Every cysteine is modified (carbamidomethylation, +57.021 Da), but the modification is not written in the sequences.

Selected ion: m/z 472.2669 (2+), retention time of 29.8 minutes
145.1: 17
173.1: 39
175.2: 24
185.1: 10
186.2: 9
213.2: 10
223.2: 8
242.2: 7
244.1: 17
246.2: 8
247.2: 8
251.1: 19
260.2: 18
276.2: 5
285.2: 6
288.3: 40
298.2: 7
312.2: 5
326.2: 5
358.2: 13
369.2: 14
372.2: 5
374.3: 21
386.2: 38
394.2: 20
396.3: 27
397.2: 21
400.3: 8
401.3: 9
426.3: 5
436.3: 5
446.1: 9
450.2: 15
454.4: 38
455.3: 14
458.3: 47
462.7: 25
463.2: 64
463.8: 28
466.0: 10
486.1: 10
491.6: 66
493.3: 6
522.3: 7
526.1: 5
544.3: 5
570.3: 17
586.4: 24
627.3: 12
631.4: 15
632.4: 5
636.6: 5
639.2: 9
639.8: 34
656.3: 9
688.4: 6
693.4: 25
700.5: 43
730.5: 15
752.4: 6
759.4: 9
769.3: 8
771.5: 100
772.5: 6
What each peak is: 145.1: a2, 173.1: b2, 175.2: y1, 244.1: b3, 288.3: y2, 358.2: b4, 386.2: y7^2, 401.3: y3, 458.3: y4, 463.2: parent-18^2, 486.1: b5, 586.4: y5, 656.3: b7, 700.5: y6, 752.4: b8-17, 771.5: y7, 772.5: y7 isotope
Leading candidate: TAANQGILR
Confidence: high
Molecular formula: C39H70N14O13
Calculated monoisotopic mass: 942.5247 Da
Measured neutral mass: 942.519 Da
Residues the ladder does not order: T1-A2

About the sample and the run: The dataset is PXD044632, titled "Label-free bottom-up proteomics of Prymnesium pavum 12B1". Organism(s): Prymnesium parvum. Conditions of this sample: strain: 12B1; material: lyophilized cell pellet; extract: tryptic peptides (urea/SDS lysate). Digested with trypsin. Fragmentation by CID; spectra measured on Orbitrap Fusion. Low-resolution MS/MS; allow 0.5 m/z on fragment masses.